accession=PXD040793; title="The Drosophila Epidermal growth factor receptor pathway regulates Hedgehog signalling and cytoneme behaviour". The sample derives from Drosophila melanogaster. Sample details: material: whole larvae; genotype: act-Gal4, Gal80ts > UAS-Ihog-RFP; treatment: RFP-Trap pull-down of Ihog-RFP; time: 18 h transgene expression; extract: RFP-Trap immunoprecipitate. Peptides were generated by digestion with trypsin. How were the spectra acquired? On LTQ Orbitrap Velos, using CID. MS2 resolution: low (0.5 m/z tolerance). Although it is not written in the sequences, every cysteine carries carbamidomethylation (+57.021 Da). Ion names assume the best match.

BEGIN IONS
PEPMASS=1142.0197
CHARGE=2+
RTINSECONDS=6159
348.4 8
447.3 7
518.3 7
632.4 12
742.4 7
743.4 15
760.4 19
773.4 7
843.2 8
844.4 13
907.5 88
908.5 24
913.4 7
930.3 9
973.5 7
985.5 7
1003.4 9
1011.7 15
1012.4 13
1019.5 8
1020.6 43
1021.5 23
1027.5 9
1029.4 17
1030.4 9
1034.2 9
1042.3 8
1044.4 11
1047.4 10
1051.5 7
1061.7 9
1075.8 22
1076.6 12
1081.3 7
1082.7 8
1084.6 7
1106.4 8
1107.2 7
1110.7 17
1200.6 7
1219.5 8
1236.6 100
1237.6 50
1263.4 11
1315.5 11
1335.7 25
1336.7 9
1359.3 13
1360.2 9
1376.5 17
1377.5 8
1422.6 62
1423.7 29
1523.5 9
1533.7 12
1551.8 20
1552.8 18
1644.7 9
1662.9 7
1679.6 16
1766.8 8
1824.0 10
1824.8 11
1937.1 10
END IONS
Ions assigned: y3+ +NSK 348.4, y4+ +V 447.3, y5+ +A 518.3, y6+ +N 632.4, y7+ +Q 760.4, y8+ +F 907.5, y9+ +I 1020.6, y11+ +TD 1236.6, y12+ +V 1335.7, y13+ +S 1422.6, y14+ +E 1551.8, y15+ +Q 1679.6, y16+ +S 1766.8, y17+ +G 1824.0, b10+ 1047.4, b12+ +TD 1263.4, b13+ +I 1376.5, b14+ +F 1523.5, y7-H2O+ 742.4, y7-NH3+ 743.4, y9-NH3+ 1003.4, y11-NH3+ 1219.5, y14-H2O+ 1533.7, y15-NH3+ 1662.9, b8-H2O+ 843.2, b8-NH3+ 844.4, b9-H2O+ 930.3, b10-H2O+ 1029.4, y8+ isotope 908.5, y9+ isotope 1021.5, y11+ isotope 1237.6, y12+ isotope 1336.7, b13+ isotope 1377.5, y13+ isotope 1423.7, y14+ isotope 1552.8, y17+ isotope 1824.8
Top candidate: NQGCGSQESVTDIFQNAVNSK
Confidence in the match: 99%
Other contenders: none
PTMs: only the fixed ones | Formula: C92H147N29O37S | Cleavages seen: 14 of 20 | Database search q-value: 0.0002